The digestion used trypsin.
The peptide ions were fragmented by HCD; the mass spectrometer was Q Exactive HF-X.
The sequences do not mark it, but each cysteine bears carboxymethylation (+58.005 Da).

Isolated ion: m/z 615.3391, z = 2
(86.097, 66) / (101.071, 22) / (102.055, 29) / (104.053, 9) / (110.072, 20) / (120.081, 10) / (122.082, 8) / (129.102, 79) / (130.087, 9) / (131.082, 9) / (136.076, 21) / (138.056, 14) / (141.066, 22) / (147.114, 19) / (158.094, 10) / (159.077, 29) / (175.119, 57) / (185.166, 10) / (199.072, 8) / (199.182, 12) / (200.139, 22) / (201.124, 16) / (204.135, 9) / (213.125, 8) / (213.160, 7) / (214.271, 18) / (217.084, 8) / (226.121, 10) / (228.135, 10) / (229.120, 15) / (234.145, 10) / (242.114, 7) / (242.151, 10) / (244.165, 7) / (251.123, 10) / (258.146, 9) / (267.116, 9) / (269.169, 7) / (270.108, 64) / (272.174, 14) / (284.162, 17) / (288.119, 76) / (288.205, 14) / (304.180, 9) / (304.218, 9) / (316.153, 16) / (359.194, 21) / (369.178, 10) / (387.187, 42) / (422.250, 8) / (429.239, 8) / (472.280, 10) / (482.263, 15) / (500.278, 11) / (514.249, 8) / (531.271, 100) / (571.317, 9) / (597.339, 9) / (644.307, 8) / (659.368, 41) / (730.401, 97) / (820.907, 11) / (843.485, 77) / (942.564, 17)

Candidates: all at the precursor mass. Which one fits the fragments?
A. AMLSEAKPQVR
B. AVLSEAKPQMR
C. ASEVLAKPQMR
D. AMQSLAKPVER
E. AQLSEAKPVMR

Answer: C
The b and y ion matches total 1 for A, 6 for B, 12 for C, 3 for D and 1 for E.

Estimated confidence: 99%
Peak annotations: y(1) (175.12) | y(4) (531.27) | y(5) (659.37) | y(6) (730.40) | y(7) (843.49) | y(7)++ (422.25) | y(8) (942.56) | b(2) (159.08) | b(3) (288.12) | b(4) (387.19) | b(5) (500.28) | b(6) (571.32) | y(1)-NH3 (158.09) | y(4)-NH3 (514.25) | b(2)-H2O (141.07) | b(3)-H2O (270.11) | b(4)-H2O (369.18) | b(5)-H2O (482.26) | a(2) (131.08) | a(4) (359.19) | a(5) (472.28) | int VL-CO (185.17) | int SE-H2O (199.07) | int AK (200.14) | int EV-CO (201.12) | int VL (213.16) | int SE (217.08) | int PQ (226.12) | int EV (229.12) | int SEV (316.15) | immonium L/I (86.10) | immonium Q (101.07) | immonium E (102.06) | immonium M (104.05)